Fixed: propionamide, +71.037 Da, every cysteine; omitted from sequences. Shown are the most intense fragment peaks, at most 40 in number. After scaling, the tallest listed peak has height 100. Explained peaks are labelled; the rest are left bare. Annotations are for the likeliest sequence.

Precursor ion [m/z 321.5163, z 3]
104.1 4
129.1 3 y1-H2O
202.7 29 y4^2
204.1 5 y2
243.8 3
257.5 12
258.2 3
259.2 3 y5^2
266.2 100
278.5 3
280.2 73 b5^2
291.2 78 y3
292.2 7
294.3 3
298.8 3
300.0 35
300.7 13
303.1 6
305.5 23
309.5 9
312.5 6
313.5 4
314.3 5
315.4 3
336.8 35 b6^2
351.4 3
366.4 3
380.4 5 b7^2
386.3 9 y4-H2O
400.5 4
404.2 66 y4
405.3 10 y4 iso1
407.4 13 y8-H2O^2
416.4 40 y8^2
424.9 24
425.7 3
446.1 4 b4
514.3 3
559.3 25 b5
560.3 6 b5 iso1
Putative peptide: MKDALLSGK
Match probability: 99%
Modified residues: none; Matched intensity: 59%; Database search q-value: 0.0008; Observed mass: 961.527 Da

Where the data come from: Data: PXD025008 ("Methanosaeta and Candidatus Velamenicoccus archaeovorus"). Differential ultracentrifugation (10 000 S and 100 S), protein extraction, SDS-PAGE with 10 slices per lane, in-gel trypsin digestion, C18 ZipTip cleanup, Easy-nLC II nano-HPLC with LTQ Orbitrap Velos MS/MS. The sample: run type: fraction series; organism: Methanosaeta and Candidatus Velamenicoccus archaeovorus (enrichment culture); material: cells; medium: methanogenic medium with limonene as carbon source; extract: 10 000 S pellet (10kS cells); fraction: gel slice 10. enzyme=trypsin. Instrument: LTQ Orbitrap Velos; fragmentation: CID. The fragment scans are low resolution (about ±0.5 m/z).